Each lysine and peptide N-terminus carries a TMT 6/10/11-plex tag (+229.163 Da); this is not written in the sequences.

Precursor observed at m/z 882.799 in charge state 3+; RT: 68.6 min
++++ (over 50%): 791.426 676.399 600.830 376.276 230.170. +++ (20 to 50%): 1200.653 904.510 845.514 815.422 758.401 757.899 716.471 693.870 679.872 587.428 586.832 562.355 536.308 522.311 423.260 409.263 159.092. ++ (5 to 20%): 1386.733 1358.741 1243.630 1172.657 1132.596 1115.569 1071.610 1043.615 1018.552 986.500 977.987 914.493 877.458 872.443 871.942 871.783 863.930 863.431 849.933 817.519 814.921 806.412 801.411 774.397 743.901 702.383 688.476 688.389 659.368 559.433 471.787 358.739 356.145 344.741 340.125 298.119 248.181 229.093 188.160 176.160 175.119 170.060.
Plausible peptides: {"KEEPEEWQNNLDNWK": "very strong, 99%"}
PTMs: only the fixed ones
Chemical formula: C110[13C]12H183N26[15N]3O36
Monoisotopic mass: 2645.3694 Da
Intensity explained: 82%
Cleavages seen: 14 of 14
Neutral mass: 2645.375 Da
Order not fixed by the main ion series: none
Ions assigned:
159.092: immonium W
229.093: int(NN)
230.170: cleaved tag
356.145: int(EEP)
358.739: b2++
376.276: y1+
423.260: b3++
471.787: b4++
536.308: b5++
559.433: a1+
562.355: y2+
587.428: b1+
600.830: b6++
659.368: y3-NH3+
676.399: y3+
688.476: a2+
693.870: b7++
716.471: b2+
757.899: b8++
758.401: b8++ 13C
774.397: y4-NH3+
791.426: y4+
806.412: b9-NH3++
814.921: b9++
815.422: b9++ 13C
817.519: a3+
845.514: b3+
863.431: b10-NH3++
863.930: b10-NH3++ 13C
871.942: b10++
872.443: b10++ 13C
904.510: y5+
1018.552: y6+
1043.615: a5+
1071.610: b5+
1115.569: y7-NH3+
1132.596: y7+
1172.657: a6+
1200.653: b6+
1243.630: y8-NH3+
1358.741: a7+
1386.733: b7+

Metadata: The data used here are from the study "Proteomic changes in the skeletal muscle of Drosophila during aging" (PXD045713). The origin of the sample is Drosophila melanogaster. Thoraces (50 per sample) homogenised in 8 M urea, LysC/trypsin digestion, TMT 10-plex labelling, pooled, basic pH reverse-phase fractionation, acidic pH C18 nanoLC-MS/MS on Orbitrap Fusion, data-dependent HCD. Sample details: run type: fraction series; strain: w1118; material: thorax (skeletal muscle), male; mixed conditions: age 1 week and 8 weeks; fraction: 11. Protein cleavage by trypsin. Fragmentation by HCD; spectra measured on Orbitrap Fusion.